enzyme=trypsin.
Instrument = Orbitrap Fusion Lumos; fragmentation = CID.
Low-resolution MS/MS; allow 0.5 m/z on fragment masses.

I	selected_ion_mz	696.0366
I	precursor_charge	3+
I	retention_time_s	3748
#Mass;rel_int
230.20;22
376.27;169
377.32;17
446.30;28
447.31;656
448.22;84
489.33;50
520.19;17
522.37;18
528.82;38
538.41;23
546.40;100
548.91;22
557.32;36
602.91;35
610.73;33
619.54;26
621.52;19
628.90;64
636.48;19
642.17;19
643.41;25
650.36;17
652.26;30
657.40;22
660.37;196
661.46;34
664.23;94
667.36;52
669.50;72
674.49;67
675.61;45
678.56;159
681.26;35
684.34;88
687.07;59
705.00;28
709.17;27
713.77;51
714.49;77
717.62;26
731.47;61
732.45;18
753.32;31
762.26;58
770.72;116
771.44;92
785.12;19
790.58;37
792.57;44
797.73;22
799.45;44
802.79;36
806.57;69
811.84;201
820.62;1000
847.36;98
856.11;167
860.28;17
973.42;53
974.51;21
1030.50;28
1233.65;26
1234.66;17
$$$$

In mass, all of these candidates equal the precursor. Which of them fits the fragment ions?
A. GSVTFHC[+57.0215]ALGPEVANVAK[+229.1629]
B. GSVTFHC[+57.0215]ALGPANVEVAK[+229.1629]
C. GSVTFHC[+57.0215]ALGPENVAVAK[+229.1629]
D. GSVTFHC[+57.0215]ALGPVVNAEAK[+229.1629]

A. Matches (b and y ions) = 17 for A, 14 for B, 13 for C and 11 for D.

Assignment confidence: 99%
Peak annotations: 376.27 y1; 447.31 y2; 546.40 y3; 660.37 y4; 731.47 y5; 528.82 y8(2+); 557.32 y9(2+); 973.42 b9; 1030.50 b10; 628.90 b12(2+); 678.56 b13(2+); 713.77 b14(2+); 770.72 b15(2+); 820.62 b16(2+); 856.11 b17(2+); 643.41 y4-NH3; 811.84 b16-NH3(2+) or b16-H2O(2+); 847.36 b17-NH3(2+) or b17-H2O(2+); 377.32 y1 13C; 448.22 y2 13C; 661.46 y4 13C; 732.45 y5 13C; 974.51 b9 13C